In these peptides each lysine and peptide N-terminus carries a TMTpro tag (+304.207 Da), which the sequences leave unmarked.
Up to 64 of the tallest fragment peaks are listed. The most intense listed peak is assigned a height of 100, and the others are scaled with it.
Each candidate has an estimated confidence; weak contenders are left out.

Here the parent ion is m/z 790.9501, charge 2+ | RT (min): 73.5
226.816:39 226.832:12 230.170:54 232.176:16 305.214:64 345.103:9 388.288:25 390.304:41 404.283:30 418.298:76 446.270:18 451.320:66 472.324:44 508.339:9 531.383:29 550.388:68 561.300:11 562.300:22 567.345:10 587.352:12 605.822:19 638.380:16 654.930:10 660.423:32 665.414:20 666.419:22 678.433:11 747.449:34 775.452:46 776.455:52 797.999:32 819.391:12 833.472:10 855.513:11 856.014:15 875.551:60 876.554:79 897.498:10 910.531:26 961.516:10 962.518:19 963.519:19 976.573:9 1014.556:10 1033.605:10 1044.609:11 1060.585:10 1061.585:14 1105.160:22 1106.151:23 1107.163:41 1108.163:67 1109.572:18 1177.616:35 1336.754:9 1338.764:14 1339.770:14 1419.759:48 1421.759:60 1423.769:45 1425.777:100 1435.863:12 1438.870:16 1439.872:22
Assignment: VYALNEDLIAR, probable
Formula: C65[13C]7H118N16[15N]2O21
Calculated mass: 1579.8894 Da
Error: -2.4 ppm
Explained intensity: 13%
Cleavages seen: 5 of 10
Explained peaks:
mz,ion
472.324,y4
587.352,y5
1014.556,y9
1177.616,y10
404.283,b1
567.345,b2
638.380,b3
1109.572,b7
305.214,intact tag

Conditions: Proteins were subjected to digestion with trypsin. Measured on Orbitrap Fusion Lumos.